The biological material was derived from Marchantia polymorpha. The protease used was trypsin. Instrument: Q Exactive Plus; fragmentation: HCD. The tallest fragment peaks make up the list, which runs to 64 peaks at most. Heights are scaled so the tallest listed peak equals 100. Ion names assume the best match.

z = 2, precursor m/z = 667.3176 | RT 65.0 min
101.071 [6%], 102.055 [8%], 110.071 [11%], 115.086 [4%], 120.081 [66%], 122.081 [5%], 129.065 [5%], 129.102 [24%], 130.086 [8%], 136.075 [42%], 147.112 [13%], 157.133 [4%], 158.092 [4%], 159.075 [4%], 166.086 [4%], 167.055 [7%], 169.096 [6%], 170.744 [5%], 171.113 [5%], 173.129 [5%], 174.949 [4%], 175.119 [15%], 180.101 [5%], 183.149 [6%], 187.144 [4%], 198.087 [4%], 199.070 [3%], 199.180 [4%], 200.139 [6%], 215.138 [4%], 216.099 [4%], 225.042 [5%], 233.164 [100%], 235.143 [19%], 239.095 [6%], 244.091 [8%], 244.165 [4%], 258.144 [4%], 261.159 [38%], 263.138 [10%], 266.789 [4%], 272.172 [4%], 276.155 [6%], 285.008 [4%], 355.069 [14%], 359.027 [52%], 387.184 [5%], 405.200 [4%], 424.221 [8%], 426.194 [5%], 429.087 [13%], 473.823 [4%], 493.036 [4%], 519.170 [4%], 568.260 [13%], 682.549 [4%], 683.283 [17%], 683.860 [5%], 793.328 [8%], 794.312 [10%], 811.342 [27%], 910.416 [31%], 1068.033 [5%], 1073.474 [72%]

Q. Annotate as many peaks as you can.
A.
147.11	y1
276.16	y2
405.20	y3
568.26	y4
683.28	y5
811.34	y6
910.42	y7
1073.47	y8
261.16	b2
424.22	b3
129.10	y1-18
130.09	y1-17
258.14	y2-18
387.18	y3-18
793.33	y6-18
794.31	y6-17
233.16	a2
216.10	QD-28 internal
235.14	YV-28 internal
244.09	QD internal
263.14	YV internal
101.07	immonium Q
102.06	immonium E
120.08	immonium F
136.08	immonium Y

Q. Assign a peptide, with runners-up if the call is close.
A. FIYVQDYEEK
Probability: 0.99

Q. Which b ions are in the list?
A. b2 and b3.

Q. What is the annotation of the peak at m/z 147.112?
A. At m/z 147.112: y1, corresponding to the last residue (K), charge 1+.

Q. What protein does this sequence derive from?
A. Guanosine nucleotide diphosphate dissociation inhibitor (AXG93_4620s1770, A0A176VYM0), residues 143 to 152.

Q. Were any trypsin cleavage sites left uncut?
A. No, none.